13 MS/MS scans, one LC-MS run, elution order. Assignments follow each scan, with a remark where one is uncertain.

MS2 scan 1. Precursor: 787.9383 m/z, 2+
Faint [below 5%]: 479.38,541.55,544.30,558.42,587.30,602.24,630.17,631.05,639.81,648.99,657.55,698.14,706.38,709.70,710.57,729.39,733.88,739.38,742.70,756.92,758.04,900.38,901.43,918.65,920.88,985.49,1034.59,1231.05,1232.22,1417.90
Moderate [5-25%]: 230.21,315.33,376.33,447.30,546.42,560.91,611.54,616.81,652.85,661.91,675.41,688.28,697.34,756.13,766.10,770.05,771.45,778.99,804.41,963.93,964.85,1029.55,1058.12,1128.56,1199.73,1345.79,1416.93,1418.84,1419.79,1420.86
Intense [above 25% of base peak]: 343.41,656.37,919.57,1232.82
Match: [TMT6plex]-LPTDDEQ[Deamidated]VAK[TMT6plex] (prob. 99%)
Modified residues: a TMT 6/10/11-plex tag on the N-terminus, deamidation on Q7 and a TMT 6/10/11-plex tag on K10 | Molecular formula: C63[13C]8H117N13[15N]2O24 | Theoretical neutral mass: 1573.8605 Da | Neutral mass: 1573.862 Da
Assignments: 1232.82 = y9, 919.57 = y6, 656.37 = b4, 343.41 = b1, 771.45 = b5, 804.41 = y5, 778.99 = precursor-H2O++, 546.42 = y3, 447.30 = y2, 675.41 = y4, 376.33 = y1, 315.33 = a1, 1128.56 = b8, 1199.73 = b9, 616.81 = y9++, 1029.55 = b7, 900.38 = b6, 1034.59 = y7, 541.55 = b3

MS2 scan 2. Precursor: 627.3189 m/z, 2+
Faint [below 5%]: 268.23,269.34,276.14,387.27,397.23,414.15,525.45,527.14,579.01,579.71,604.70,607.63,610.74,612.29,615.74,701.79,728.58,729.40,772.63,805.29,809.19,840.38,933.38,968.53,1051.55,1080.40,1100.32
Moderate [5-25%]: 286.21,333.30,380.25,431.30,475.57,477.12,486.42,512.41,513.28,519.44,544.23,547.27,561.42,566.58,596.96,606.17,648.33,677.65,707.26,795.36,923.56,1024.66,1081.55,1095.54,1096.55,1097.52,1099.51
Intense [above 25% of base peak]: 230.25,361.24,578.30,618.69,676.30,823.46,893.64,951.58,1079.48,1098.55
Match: [TMT6plex]-MWEFQQR (prob. 99%)
Modified residues: a TMT 6/10/11-plex tag on the N-terminus | Molecular formula: C54[13C]4H85N14[15N]O14S | Theoretical neutral mass: 1252.6226 Da | Neutral mass: 1252.623 Da
Assignments: 676.30 = b3, 893.64 = y6, 578.30 = y4, 618.69 = precursor-H2O++, 823.46 = b4, 951.58 = b5, 361.24 = b1, 1079.48 = b6, 547.27 = b2, 707.26 = y5, 333.30 = a1, 648.33 = a3, 286.21 = y2-NH3, 431.30 = y3, 519.44 = a2, 795.36 = a4, 1051.55 = a6, 1080.40 = b6 iso1, 805.29 = b4-H2O, 414.15 = y3-NH3, 933.38 = b5-H2O

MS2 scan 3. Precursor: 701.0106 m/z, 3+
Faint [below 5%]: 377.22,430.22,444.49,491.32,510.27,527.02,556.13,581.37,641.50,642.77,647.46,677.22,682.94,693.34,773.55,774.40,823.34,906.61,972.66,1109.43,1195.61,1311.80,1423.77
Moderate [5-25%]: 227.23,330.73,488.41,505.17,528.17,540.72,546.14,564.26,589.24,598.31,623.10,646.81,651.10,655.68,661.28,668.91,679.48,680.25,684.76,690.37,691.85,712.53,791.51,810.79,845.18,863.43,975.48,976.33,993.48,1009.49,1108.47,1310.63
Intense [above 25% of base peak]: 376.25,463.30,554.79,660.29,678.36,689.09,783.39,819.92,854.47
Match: [TMT6plex]-DN[Deamidated]YC[Carbamidomethyl]PEVSDINTSK[TMT6plex] (prob. 95%)
Modified residues: a TMT 6/10/11-plex tag on the N-terminus, deamidation on N2, carbamidomethylation on C4 and a TMT 6/10/11-plex tag on K14 | Molecular formula: C83[13C]8H143N19[15N]2O33S | Theoretical neutral mass: 2100.0087 Da | Neutral mass: 2100.010 Da
Assignments: 554.79 = b7++, 678.36 = y4, 819.92 = b12++, 783.39 = b4, 660.29 = y10++, 463.30 = y2, 854.47 = b13-H2O++, 376.25 = y1, 1310.63 = b9, 712.53 = b10++, 564.26 = y3, 1108.47 = b7, 1009.49 = b6, 810.79 = b12-H2O++, 655.68 = b9++, 598.31 = b8++, 505.17 = b6++, 679.48 = y4 iso1, 651.10 = y10-H2O++, 623.10 = b3, 993.48 = y7, 791.51 = y5, 646.81 = b9-H2O++, 975.48 = y7-H2O, 589.24 = b8-H2O++, 488.41 = y7-H2O++, 377.22 = y1 iso1, 774.40 = y5-NH3, 1311.80 = b9 iso1, 906.61 = y6, 773.55 = y5-H2O, 1423.77 = b10, 1109.43 = b7 iso1, 1195.61 = b8

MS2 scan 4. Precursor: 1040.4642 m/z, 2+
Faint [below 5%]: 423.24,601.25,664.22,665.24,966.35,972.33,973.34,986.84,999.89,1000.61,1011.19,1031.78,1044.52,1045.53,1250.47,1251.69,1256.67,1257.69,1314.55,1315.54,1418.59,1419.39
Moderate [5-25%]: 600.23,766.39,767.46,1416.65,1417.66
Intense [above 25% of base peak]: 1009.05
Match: [TMT6plex]-AM[Oxidation]TDC[Carbamidomethyl]PDYDTLEFTR (prob. 90%)
Modified residues: a TMT 6/10/11-plex tag on the N-terminus, oxidation on M2 and carbamidomethylation on C5 | Molecular formula: C85[13C]4H135N20[15N]O32S2 | Theoretical neutral mass: 2078.9128 Da | Neutral mass: 2078.914 Da
Assignments: 766.39 = y6, 1416.65 = y11, 664.22 = b4, 1314.55 = b9, 423.24 = y3

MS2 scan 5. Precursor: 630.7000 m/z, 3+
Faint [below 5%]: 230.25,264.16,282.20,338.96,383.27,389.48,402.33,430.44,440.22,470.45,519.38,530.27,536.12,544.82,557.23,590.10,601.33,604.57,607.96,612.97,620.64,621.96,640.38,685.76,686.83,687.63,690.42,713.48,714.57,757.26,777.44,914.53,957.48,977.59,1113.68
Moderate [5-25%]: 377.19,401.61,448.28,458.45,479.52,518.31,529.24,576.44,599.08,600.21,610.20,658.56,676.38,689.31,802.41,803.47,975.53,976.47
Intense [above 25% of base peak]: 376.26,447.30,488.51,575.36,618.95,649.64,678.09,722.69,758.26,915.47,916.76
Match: [TMT6plex]-AAAMN[Deamidated]IIPTTTGAAK[TMT6plex] (prob. 90%)
Modified residues: a TMT 6/10/11-plex tag on the N-terminus, deamidation on N5 and a TMT 6/10/11-plex tag on K15 | Molecular formula: C77[13C]8H146N18[15N]2O25S | Theoretical neutral mass: 1889.0698 Da | Neutral mass: 1889.078 Da
Assignments: 488.51 = y8++, 722.69 = b13++, 915.47 = b7, 758.26 = b14++, 678.09 = b12-H2O++, 447.30 = y2, 376.26 = y1, 575.36 = y4, 458.45 = b7++, 479.52 = y8-H2O++, 599.08 = b10-H2O++, 802.41 = b6, 975.53 = y8, 518.31 = y3, 676.38 = y5, 377.19 = y1 iso1, 976.47 = y8 iso1, 576.44 = y4 iso1, 689.31 = b5, 448.28 = y2 iso1, 803.47 = b6 iso1, 686.83 = b12++, 607.96 = b10++, 519.38 = y3 iso1, 544.82 = y9++, 957.48 = y8-H2O, 713.48 = b13-H2O++, 777.44 = y6, 690.42 = b5 iso1, 1113.68 = b9

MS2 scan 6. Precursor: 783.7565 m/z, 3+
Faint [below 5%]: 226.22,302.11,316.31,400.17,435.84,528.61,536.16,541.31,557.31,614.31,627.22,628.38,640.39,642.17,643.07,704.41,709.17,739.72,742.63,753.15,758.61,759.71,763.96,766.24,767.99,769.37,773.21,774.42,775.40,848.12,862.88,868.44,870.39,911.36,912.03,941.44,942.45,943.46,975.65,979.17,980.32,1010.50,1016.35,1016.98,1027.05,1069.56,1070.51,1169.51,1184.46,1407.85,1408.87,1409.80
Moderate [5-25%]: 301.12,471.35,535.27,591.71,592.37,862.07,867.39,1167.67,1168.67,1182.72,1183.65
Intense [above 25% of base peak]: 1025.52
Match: [TMT6plex]-QQQQQAQLPQPAFVQVPQG (prob. 99%)
Modified residues: a TMT 6/10/11-plex tag on the N-terminus | Molecular formula: C101[13C]4H166N29[15N]O31 | Theoretical neutral mass: 2348.2440 Da | Neutral mass: 2348.248 Da
Assignments: 1025.52 = b16++, 301.12 = y3, 591.71 = b8++, 1182.72 = b8, 1167.67 = y11, 1183.65 = b8 iso1, 862.07 = b13++, 942.45 = y9, 1069.56 = b7, 627.22 = y6, 1407.85 = b10, 941.44 = b6, 943.46 = y9 iso1, 640.39 = b9++, 975.65 = b15++, 704.41 = b10++, 400.17 = y4, 614.31 = b3, 628.38 = y6 iso1, 870.39 = b5

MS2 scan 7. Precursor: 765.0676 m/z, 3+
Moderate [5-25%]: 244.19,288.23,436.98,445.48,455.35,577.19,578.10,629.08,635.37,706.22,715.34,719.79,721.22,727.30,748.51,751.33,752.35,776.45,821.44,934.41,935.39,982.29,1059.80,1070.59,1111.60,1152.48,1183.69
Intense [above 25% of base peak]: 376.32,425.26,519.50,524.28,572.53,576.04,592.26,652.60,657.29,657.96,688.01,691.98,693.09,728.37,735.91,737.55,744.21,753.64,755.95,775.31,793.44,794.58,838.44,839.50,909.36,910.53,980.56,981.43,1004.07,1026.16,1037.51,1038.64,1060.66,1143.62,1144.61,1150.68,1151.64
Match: [TMT6plex]-AFEESPFLYAAADQVHLR (prob. 99%)
Modified residues: a TMT 6/10/11-plex tag on the N-terminus | Molecular formula: C103[13C]4H158N25[15N]O30 | Theoretical neutral mass: 2292.1742 Da | Neutral mass: 2292.181 Da
Assignments: 693.09 = b10++, 838.44 = y7, 652.60 = y5, 1037.51 = b7, 657.29 = b9++, 1150.68 = b8, 425.26 = y3, 839.50 = y7 iso1, 980.56 = y9, 793.44 = b5, 1038.64 = b7 iso1, 1151.64 = b8 iso1, 572.53 = y10++, 1143.62 = y10, 981.43 = y9 iso1, 728.37 = b11++, 1144.61 = y10 iso1, 524.28 = y4, 821.44 = b13++ or y7-NH3, 288.23 = y2, 935.39 = b15++, 455.35 = y8++, 751.33 = y13++, 635.37 = y5-NH3, 629.08 = y11++

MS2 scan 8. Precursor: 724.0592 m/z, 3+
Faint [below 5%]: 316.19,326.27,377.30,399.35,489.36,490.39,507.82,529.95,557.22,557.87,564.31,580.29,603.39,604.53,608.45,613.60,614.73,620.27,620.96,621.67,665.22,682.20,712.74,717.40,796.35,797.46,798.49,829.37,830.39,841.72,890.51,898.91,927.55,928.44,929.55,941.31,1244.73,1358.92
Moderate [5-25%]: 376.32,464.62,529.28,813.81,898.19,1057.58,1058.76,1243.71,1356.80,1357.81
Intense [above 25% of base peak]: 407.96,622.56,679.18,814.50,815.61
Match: [TMT6plex]-N[Deamidated]SSYFVEWIPNNIK[TMT6plex] (prob. 90%)
Modified residues: a TMT 6/10/11-plex tag on the N-terminus, deamidation on N1 and a TMT 6/10/11-plex tag on K14 | Molecular formula: C96[13C]8H154N20[15N]2O28 | Theoretical neutral mass: 2169.1512 Da | Neutral mass: 2169.156 Da
Assignments: 679.18 = b9++, 814.50 = y5, 622.56 = b8++, 407.96 = y5++, 815.61 = y5 iso1, 1057.58 = b7, 898.19 = b13++, 1058.76 = b7 iso1, 1356.80 = b9, 376.32 = y1, 529.28 = b7++, 1243.71 = b8, 928.44 = b6, 489.36 = y2, 841.72 = b12++, 797.46 = y5-NH3, 1244.73 = b8 iso1, 603.39 = y3, 665.22 = b4-NH3, 927.55 = y6, 557.22 = y7++, 377.30 = y1 iso1, 929.55 = b6 iso1, 798.49 = y5-NH3 iso1, 490.39 = y2 iso1, 604.53 = y3 iso1

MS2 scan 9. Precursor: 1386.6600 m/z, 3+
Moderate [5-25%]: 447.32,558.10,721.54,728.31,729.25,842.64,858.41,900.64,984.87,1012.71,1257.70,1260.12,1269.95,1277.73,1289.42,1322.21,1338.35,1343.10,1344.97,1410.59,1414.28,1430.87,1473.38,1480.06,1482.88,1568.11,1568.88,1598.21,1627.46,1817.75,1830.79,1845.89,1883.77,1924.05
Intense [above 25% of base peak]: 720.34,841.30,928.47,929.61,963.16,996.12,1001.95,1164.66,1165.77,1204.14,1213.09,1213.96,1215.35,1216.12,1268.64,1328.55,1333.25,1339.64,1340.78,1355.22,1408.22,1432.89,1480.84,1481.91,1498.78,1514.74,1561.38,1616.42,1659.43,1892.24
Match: [TMT6plex]-C[Carbamidomethyl]PAGLLSPQDLVSC[Carbamidomethyl]DYLDSGC[Carbamidomethyl]NGGNLGNSWSWAK[TMT6plex] isolated at M+1 (prob. 60%) or [TMT6plex]-C[Carbamidomethyl]PAGLLSPQDLVSC[Carbamidomethyl]DYLDSGC[Carbamidomethyl]N[Deamidated]GGNLGNSWSWAK[TMT6plex] (prob. 15%) or [TMT6plex]-C[Carbamidomethyl]PAGLLSPQDLVSC[Carbamidomethyl]DYLDSGC[Carbamidomethyl]NGGN[Deamidated]LGNSWSWAK[TMT6plex] (prob. 10%)
Neutral mass: 4156.958 Da (M+1 peak)
Assignments, assuming the first: 1480.84 = b12, 928.47 = b7, 1268.64 = b10, 1355.22 = b23++, 1215.35 = y20++, 841.30 = b6, 929.61 = b7 iso1, 720.34 = y4, 1164.66 = y8, 1924.05 = y16, 1269.95 = b21++, 728.31 = b5, 447.32 = y2, 1277.73 = y9

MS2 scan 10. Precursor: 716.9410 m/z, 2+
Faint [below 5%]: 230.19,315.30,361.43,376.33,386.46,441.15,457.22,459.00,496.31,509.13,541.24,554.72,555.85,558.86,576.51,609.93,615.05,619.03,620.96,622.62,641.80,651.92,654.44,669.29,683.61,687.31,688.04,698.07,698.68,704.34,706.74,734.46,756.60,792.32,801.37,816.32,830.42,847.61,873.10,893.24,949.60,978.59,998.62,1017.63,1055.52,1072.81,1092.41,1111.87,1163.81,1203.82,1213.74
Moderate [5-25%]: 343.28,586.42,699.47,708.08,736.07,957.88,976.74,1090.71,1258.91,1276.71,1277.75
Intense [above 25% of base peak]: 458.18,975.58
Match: [TMT6plex]-IN[Deamidated]QILSVLFR (prob. 80%) or [TMT6plex]-INQ[Deamidated]ILSVLFR (prob. 15%)
Too few site-determining ions to place the modification firmly.
Neutral mass: 1431.867 Da
Assignments, assuming the first: 975.58 = y8, 458.18 = b2, 1090.71 = y9, 708.08 = precursor-H2O++, 976.74 = y8 iso1, 343.28 = b1, 699.47 = b4, 1258.91 = b9, 586.42 = b3, 459.00 = b2 iso1, 998.62 = b7, 847.61 = y7, 734.46 = y6, 1111.87 = b8, 315.30 = a1

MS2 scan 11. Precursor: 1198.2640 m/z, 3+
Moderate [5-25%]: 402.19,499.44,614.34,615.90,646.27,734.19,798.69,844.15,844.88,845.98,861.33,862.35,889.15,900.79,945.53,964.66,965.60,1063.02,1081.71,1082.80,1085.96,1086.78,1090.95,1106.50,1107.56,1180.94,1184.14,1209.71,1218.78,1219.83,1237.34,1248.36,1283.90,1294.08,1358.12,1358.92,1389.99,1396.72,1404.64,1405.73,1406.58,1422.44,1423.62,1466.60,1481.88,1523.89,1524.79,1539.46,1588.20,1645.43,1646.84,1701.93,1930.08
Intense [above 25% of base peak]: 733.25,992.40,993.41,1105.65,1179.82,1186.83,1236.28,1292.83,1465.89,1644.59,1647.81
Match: [TMT6plex]-VAVDPSPDAQWQYLEGGQW[Oxidation]LLMQSDEINR isolated at M+2 (prob. 70%) or [TMT6plex]-VAVDPSPDAQW[Oxidation]QYLEGGQWLLMQSDEINR isolated at M+2 (prob. 15%)
Too few site-determining ions to place the modification firmly.
Neutral mass: 3591.770 Da (M+2 peak)
Assignments, assuming the first: 1186.83 = b19++, 992.40 = y8, 733.25 = y6, 861.33 = y7, 614.34 = b4, 734.19 = y6 iso1, 499.44 = b3, 646.27 = y5, 1085.96 = b18++, 900.79 = b14++, 1209.71 = b10, 862.35 = y7 iso1, 402.19 = y3

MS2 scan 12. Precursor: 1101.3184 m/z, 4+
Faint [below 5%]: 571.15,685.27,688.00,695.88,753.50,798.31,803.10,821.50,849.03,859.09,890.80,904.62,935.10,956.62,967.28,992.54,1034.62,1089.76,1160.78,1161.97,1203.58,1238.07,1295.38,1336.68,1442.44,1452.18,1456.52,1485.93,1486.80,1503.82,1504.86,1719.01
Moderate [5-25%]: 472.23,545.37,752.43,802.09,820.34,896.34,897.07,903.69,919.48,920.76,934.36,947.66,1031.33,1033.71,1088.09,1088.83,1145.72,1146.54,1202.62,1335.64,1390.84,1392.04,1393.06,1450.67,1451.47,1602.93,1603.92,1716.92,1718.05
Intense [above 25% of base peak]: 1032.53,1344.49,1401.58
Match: [TMT6plex]-TDC[Carbamidomethyl]TLVIGAN[Deamidated]DIVNPDALDNPASPIANMPVIHAWEAK[TMT6plex] (prob. 80%)
Neutral mass: 4401.244 Da
Assignments: 1032.53 = b7, 896.34 = y23+++, 919.48 = b6, 1031.33 = y17++, 1450.67 = y25++, 903.69 = y14++, 802.09 = y20+++ or b13++, 1145.72 = y19++, 820.34 = b5, 934.36 = y24+++, 752.43 = b12++, 1033.71 = b7 iso1, 1202.62 = y20++, 1602.93 = b13, 1603.92 = b13 iso1, 1088.09 = y18++, 1390.84 = b11, 821.50 = b5 iso1, 1160.78 = b9, 1161.97 = b9 iso1, 1486.80 = b12-NH3, 1503.82 = b12, 1295.38 = y22++

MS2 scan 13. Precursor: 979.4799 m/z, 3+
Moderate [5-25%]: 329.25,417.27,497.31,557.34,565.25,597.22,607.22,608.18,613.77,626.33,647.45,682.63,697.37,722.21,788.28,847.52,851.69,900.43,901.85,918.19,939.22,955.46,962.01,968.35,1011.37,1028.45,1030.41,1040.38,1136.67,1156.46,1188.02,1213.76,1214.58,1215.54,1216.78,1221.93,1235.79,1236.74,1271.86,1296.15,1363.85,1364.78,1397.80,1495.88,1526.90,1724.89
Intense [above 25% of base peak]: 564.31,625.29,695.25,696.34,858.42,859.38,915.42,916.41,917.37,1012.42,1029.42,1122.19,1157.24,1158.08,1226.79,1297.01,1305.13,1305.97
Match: TGGIPAQPWDIVGAMTQGQIGYMFQNR (prob. 99%)
Modified residues: none | Molecular formula: C130H198N36O38S2 | Theoretical neutral mass: 2935.4109 Da | Neutral mass: 2935.418 Da
Assignments: 915.42 = y7, 564.31 = y4, 625.29 = b7, 695.25 = y5, 858.42 = y6, 696.34 = y5 iso1, 851.69 = y15++, 1235.79 = b12, 1028.45 = y8, 682.63 = b14++, 417.27 = y3, 626.33 = b7 iso1, 497.31 = b6, 1040.38 = b21++, 329.25 = b4, 1363.85 = b14, 955.46 = b19++, 1156.46 = y9 or y20++, 1136.67 = b11, 565.25 = y4 iso1

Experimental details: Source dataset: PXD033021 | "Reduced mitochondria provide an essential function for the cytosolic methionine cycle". Organism of origin: Paratrimastix pyriformis. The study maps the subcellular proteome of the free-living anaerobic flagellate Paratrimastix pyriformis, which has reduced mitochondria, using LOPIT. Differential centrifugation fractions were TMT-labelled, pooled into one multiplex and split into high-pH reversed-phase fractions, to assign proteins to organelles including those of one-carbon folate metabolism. Experimental condition: material: cells; tmt channels: differential centrifugation subcellular fractions (LOPIT). Enzymatic digestion was performed using trypsin. How were the spectra acquired? On Orbitrap Fusion, using CID. Fragment masses are of low resolution, good to about 0.5 m/z.